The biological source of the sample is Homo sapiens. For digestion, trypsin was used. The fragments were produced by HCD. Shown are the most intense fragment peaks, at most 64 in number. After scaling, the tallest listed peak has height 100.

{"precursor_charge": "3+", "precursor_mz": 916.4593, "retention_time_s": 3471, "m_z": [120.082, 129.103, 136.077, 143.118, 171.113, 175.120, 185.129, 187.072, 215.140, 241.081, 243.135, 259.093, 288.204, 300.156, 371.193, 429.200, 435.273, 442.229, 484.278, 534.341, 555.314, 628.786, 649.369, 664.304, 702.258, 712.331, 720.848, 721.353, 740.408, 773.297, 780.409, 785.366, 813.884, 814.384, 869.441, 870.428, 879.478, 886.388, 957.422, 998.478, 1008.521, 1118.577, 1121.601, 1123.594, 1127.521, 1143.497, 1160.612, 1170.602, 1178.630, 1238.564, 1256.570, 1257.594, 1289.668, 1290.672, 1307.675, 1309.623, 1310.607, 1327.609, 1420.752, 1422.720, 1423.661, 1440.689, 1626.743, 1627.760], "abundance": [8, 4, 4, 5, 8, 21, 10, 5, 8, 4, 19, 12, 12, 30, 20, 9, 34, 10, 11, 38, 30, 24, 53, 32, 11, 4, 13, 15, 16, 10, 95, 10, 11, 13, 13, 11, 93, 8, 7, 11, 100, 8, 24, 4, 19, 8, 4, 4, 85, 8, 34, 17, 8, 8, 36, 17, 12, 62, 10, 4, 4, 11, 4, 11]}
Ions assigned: {"120.082": "immonium F", "143.118": "int. GL-CO", "171.113": "int. GL", "175.120": "y(1)", "185.129": "b(2)", "187.072": "int. GE", "215.140": "int. EL-CO", "241.081": "int. EE-H2O", "243.135": "int. EL", "259.093": "int. EE", "288.204": "y(2)", "300.156": "int. GEL", "371.193": "b(4)", "429.200": "int. EGLE", "435.273": "y(3)", "484.278": "b(5)", "534.341": "y(4)", "555.314": "b(6)", "649.369": "y(5)", "780.409": "y(6)", "869.441": "b(9)", "879.478": "y(7)", "998.478": "b(10)", "1008.521": "y(8)", "1121.601": "y(9)", "1127.521": "b(11)", "1160.612": "y(10)-H2O", "1178.630": "y(10)", "1238.564": "b(12)-H2O", "1256.570": "b(12)", "1289.668": "y(11)-H2O", "1290.672": "y(11)-H2O M+1", "1307.675": "y(11)", "1327.609": "b(13)", "1420.752": "y(12)", "1423.661": "b(14)-NH3", "1440.689": "b(14)", "1626.743": "b(16)"}
Top candidate: LAGELAGQEEEEALEGLEVMDVFLR
Match confidence: near certain, 99%
Runners-up: n/a
PTMs: none | Elemental formula: C119H191N29O43S | Precursor mass error: +6.9 ppm | Explained intensity: 77% | Bonds covered: 20 of 24 | Taxon: Homo sapiens | Residues the ladder does not order: L1-A2, G3-E4, G7-E9